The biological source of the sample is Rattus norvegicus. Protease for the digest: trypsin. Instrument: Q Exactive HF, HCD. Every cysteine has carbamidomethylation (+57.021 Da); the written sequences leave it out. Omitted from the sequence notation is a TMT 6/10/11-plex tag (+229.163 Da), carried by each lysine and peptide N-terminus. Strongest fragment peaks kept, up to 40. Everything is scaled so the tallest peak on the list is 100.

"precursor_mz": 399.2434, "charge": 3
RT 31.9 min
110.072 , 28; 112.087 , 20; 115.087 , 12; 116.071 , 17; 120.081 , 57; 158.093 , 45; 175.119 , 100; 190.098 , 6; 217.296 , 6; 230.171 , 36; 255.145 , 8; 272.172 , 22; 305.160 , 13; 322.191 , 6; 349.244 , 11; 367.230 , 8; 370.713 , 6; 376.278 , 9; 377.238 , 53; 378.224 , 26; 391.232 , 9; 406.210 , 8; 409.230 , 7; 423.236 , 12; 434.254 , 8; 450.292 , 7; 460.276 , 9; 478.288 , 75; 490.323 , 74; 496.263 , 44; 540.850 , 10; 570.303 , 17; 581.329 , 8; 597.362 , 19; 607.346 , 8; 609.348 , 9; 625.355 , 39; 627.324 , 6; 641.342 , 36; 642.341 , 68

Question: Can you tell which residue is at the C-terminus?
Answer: Arginine, i.e. R.

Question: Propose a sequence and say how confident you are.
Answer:
1. FLPISHPR - 99%

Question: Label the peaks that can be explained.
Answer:
mz,ion
175.12,y1
490.32,b2
120.08,imm. F
377.24,b1
158.09,y1-17
496.26,y4
230.17,whole tag
110.07,imm. H
272.17,y2
112.09,imm. R-17
349.24,a1
609.35,y5
255.15,y2-17
409.23,y3

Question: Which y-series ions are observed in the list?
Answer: y1, y2, y3, y4 and y5.

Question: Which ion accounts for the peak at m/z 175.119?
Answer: The annotation at m/z 175.119 is y1, which stands for the last residue (R), charge 1+.

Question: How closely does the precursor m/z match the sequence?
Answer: Calc. m/z 399.2431, error +0.6 ppm.

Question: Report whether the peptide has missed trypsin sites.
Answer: Missed cleavages: none.